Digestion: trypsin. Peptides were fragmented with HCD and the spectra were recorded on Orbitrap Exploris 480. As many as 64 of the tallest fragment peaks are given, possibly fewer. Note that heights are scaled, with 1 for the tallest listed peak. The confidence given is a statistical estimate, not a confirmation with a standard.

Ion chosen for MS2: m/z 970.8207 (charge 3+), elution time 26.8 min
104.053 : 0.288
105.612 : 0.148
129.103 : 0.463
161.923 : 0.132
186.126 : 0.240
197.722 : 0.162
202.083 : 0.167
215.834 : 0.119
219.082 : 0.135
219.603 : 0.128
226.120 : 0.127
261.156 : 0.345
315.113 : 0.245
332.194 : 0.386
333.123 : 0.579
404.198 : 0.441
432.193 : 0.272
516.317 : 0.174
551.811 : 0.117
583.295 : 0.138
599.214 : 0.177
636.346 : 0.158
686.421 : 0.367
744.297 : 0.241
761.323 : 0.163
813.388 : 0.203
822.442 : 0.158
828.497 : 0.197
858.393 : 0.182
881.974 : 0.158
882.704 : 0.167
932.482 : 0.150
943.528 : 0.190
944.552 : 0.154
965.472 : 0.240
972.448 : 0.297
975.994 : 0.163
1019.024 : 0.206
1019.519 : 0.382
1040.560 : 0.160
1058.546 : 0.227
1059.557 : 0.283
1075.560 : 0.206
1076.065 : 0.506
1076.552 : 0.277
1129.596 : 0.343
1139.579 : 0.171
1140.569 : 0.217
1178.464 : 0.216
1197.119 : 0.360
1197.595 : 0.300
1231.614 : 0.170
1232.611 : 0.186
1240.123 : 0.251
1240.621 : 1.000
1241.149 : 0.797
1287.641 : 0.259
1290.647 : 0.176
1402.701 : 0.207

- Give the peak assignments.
  333.123,b3
1076.065,y22++ isotope
129.103,y1-H2O
404.198,a4
332.194,y3
1019.519,y21++ isotope
686.421,y7
261.156,y2
1129.596,y12
104.053,M immonium
1059.557,y11 isotope
432.193,b4
1287.641,y14
1240.123,y25++
315.113,b3-H2O
744.297,b7-NH3
1058.546,y11
1019.024,y21++
1075.560,y22++
828.497,y9
943.528,y10
516.317,y5
1139.579,y23++
1231.614,y25-NH3++
761.323,b7
219.082,b2

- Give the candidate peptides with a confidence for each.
  MSNVSNQLSSGYKINSAADDAAGLAIANK (confidence 99%)

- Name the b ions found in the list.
  b2, b3, b4 and b7.

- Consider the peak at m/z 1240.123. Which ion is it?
  That's y25++ at m/z 1240.123, in other words the last 25 residues (SNQLSSGYKINSAADDAAGLAIANK), charge 2+.